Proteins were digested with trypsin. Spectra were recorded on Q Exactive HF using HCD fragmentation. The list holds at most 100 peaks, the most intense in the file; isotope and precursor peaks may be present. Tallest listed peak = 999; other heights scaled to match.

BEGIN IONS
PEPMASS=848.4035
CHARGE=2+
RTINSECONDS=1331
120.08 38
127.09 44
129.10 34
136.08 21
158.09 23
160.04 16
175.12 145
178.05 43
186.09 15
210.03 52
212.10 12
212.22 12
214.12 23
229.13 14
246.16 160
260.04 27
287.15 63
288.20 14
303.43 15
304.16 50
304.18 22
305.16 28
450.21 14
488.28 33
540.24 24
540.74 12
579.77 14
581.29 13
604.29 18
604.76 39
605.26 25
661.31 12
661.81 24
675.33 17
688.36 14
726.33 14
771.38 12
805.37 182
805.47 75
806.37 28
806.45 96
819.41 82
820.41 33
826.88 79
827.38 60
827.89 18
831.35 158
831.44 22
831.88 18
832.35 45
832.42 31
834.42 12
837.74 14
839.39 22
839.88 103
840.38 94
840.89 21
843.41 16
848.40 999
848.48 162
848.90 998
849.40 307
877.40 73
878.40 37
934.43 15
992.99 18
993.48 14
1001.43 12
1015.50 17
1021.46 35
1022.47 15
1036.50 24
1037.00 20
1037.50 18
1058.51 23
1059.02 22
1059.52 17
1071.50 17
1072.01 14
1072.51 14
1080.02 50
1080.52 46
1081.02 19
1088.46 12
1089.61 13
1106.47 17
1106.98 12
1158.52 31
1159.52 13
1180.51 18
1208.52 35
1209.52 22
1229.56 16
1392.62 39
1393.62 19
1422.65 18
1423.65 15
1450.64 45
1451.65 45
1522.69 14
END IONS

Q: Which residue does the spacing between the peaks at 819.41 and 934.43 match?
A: For a gap of 115.02, the match is aspartate (D), with residue mass 115.03.

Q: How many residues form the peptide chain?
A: 14 residues in total.

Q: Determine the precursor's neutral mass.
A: It comes to 1694.792 Da, via (m/z − 1.00728) × 2.

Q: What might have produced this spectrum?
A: FRYAHSDMAELEAR (confidence 0.99)

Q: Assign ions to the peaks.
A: 120.08: F immonium | 136.08: Y immonium | 158.09: y1-17 | 175.12: y1 | 229.13: y2-17 | 246.16: y2 | 287.15: b2-17 | 304.18: b2 | 450.21: b3-17 | 488.28: y4 | 540.24: b9^2 | 540.74: b9^2 13C | 579.77: y10^2 | 604.76: b10^2 | 605.26: b10^2 13C | 661.31: b11^2 | 675.33: b5 | 688.36: y6 | 819.41: y7 | 820.41: y7 13C | 839.39: parent-18^2 | 839.88: parent-17^2 | 840.38: parent-17^2 13C | 840.89: parent-17^2 13C2 | 848.40: parent^2 | 848.90: parent^2 13C | 849.40: a7 | 877.40: b7 | 878.40: b7 13C | 934.43: y8 | 1021.46: y9 | 1022.47: y9 13C | 1158.52: y10 | 1159.52: y10 13C | 1208.52: b10 | 1209.52: b10 13C | 1229.56: y11 | 1392.62: y12 | 1393.62: y12 13C | 1422.65: a12 | 1423.65: a12 13C | 1450.64: b12 | 1451.65: b12 13C